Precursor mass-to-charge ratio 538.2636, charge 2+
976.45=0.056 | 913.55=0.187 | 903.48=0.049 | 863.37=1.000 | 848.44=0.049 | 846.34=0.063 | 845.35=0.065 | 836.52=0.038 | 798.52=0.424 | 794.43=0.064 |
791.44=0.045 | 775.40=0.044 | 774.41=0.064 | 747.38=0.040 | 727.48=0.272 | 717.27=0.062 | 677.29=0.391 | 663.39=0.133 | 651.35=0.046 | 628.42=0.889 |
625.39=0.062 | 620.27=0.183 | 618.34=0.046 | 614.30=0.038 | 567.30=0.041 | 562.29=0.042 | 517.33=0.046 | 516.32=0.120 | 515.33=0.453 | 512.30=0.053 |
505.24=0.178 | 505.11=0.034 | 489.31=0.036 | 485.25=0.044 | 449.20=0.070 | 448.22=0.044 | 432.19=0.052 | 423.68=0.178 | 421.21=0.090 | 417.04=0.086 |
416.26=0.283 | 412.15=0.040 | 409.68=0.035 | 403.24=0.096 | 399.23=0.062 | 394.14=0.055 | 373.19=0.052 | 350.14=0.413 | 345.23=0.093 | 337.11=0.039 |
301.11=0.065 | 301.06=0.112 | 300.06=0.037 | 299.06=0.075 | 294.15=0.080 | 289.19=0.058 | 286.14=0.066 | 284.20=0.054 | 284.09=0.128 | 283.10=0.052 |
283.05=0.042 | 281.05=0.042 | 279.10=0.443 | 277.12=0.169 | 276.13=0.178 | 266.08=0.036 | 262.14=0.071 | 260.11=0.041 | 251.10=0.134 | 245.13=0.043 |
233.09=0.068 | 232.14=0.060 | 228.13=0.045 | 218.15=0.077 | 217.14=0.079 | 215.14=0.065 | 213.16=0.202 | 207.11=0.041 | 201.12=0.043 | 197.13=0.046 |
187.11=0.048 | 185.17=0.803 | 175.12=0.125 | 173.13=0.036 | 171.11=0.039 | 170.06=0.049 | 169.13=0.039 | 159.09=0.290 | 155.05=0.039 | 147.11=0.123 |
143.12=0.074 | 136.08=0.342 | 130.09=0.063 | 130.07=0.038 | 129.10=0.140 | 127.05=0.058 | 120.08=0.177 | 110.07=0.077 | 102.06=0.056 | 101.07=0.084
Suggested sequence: VIWGN(+0.98)GWDK (99%)
Modifications: deamidation on N5; Formula: C51H70N12O14; Error: -0.7 ppm; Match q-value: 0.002; Organism: Vibrio cholerae; Observed mass: 1074.513 Da; Order taken from the database: none
Identified fragments:
- 129.10: y_1-H2O
- 130.09: y_1-NH3
- 147.11: y_1
- 159.09: immonium W
- 185.17: a_2
- 213.16: b_2
- 262.14: y_2
- 423.68: y_7-NH3 2+
- 432.19: y_7 2+
- 448.22: y_3
- 505.24: y_4
- 620.27: y_5
- 677.29: y_6
- 845.35: y_7-H2O
- 846.34: y_7-NH3
- 863.37: y_7
- 976.45: y_8

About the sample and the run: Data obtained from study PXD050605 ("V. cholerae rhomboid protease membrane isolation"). The sample derives from Vibrio cholerae O1 biovar El Tor str. N16961. Cells lysed by French Press, membranes pelleted by ultracentrifugation, SDS-PAGE gel cut into 10 bands, in-gel trypsin digestion, nanoLC-MS/MS on Orbitrap Fusion Lumos, data-dependent acquisition. Experimental condition: strain: N16961; material: membrane fraction; fraction: gel band 10. Digested with trypsin. The spectra were recorded on Orbitrap Fusion Lumos.